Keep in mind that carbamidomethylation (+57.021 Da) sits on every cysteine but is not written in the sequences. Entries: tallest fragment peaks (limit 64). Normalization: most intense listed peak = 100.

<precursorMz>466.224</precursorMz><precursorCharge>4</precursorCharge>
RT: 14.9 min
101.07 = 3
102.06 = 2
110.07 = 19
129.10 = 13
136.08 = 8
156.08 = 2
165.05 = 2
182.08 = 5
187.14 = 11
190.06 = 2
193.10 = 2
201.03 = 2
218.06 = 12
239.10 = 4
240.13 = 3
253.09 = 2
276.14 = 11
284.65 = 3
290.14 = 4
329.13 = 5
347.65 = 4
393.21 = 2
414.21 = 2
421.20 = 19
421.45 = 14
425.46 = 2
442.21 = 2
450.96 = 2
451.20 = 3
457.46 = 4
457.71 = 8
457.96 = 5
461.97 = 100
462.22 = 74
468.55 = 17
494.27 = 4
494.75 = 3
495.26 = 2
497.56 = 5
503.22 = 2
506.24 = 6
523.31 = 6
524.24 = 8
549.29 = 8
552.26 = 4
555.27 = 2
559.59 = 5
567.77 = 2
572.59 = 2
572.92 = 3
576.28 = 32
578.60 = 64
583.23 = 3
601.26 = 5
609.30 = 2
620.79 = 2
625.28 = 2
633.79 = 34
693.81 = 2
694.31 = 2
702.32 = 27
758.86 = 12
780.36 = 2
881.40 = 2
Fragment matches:
y1+ 182.08
y2+ 239.10
y4+ 494.27
y5+ 609.30
y7+ 780.36
y10++ 576.28
y11++ 633.79
y12++ 702.32
y12+++ 468.55
y13++ 758.86
y13+++ 506.24
y14+++ 559.59
y15+++ 578.60
y10-NH3++ 567.77
y11-NH3++ 625.28
y12-NH3++ 693.81
b3-NH3+ 329.13
b4-NH3+ 442.21
b5-NH3++ 290.14
b6-NH3++ 347.65
prec-NH3++++ 461.97
internal GC-CO 190.06
internal GC 218.06
internal HD 253.09
Imm-H 110.07
Imm-Y 136.08
prec-NH3++++ isotope 462.22
y12-NH3++ isotope 694.31
Candidates, best first:
  KGCIHDNRTGNDRVGY: 99%
Monoisotopic mass: 1860.8649 Da
Cleavages seen: 11 of 15
From protein: Caskin-1 (CASKIN1, Q8WXD9)
Residues: 321-336
Protein's organism: Homo sapiens
Precursor neutral mass: 1860.867 Da
Residues the ladder does not order: N7-T9, G10-N11, R13-V14

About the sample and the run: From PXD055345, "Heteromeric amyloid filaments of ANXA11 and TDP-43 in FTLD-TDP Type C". The sample analysed here came from Homo sapiens. The sample: material: prefrontal cortex, sarkosyl-insoluble filament extract; clinical group: FTLD-TDP type C; extract: sarkosyl-insoluble, chymotrypsin digest; fraction: 1. Digestion of the proteins employed chymotrypsin. MS2 spectra: HCD, acquired on Q Exactive Plus.